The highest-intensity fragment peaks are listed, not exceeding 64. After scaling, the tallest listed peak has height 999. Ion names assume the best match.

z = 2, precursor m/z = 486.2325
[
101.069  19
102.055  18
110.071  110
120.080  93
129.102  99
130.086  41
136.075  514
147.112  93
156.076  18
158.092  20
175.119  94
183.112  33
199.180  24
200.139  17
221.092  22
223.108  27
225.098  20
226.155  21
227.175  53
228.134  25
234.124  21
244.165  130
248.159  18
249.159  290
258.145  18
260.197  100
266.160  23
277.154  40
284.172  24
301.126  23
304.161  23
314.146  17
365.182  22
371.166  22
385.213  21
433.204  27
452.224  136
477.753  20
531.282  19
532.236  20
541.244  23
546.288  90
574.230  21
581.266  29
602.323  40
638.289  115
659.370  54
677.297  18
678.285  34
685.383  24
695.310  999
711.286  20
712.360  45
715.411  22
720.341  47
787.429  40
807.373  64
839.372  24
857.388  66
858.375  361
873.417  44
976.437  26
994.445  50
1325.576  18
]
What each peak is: [(175.12, "y1"), (452.22, "y4"), (581.27, "y5"), (638.29, "y6"), (695.31, "y7"), (858.38, "y8"), (277.15, "b2"), (158.09, "y1-NH3"), (677.30, "y7-H2O"), (678.29, "y7-NH3"), (249.16, "a2"), (221.09, "YG internal"), (102.06, "immonium E"), (136.08, "immonium Y")]
Peptide: LYGGEGYGR - 0.99
Calculated monoisotopic mass: 970.4508 Da; Bonds covered: 6 of 8; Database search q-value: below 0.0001; From protein: Uncharacterized protein (g.18179, A0A1B6FYU9); Neutral mass: 970.450 Da; Order taken from the database: G6-G8

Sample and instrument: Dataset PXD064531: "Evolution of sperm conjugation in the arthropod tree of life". The sample: organism: Cuerna striata; material: spermatostyles (pooled from several males); extract: SDS-PAGE gel slice, in-gel tryptic digest; fraction: gel slice 2. Proteins were subjected to digestion with trypsin. What were the spectra measured on? Orbitrap Fusion Lumos.